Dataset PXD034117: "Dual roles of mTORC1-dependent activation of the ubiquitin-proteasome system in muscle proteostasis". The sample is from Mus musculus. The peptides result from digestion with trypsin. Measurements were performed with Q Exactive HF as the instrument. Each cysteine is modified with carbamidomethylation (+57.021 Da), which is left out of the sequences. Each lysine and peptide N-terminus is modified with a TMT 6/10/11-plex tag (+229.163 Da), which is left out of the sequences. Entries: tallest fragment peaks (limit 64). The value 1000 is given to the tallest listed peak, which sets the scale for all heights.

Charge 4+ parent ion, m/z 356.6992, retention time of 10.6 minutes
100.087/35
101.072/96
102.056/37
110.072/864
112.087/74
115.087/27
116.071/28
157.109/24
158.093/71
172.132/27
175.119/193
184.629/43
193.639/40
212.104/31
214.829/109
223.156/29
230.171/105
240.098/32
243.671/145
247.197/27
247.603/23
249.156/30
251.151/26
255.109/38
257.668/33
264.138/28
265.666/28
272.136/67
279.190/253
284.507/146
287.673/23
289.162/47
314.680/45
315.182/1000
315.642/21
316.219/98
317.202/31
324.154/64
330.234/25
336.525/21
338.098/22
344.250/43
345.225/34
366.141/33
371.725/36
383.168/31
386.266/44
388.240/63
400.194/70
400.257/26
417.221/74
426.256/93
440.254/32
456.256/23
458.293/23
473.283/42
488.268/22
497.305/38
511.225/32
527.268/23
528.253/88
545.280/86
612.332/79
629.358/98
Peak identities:
175.12 y1+
289.16 y2+
417.22 y3+
545.28 y4+
193.64 b1++
257.67 b2++
629.36 b3+
315.18 b3++
371.73 b4++
440.25 b5++
336.53 b6+++
157.11 y1-H2O+
158.09 y1-NH3+
272.14 y2-NH3+
400.19 y3-NH3+
527.27 y4-H2O+
528.25 y4-NH3+
497.31 b2-NH3+
249.16 b2-NH3++
612.33 b3-NH3+
223.16 int(LH-CO)
251.15 int(LH)
101.07 imm. Q
110.07 imm. H
112.09 imm. R-NH3
230.17 whole tag
Sequence: RQDLHQQNR (99%)
Monoisotopic mass: 1422.7643 Da
Intensity explained: 64%
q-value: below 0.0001
Neutral mass: 1422.768 Da
Residues whose order the peaks leave open: none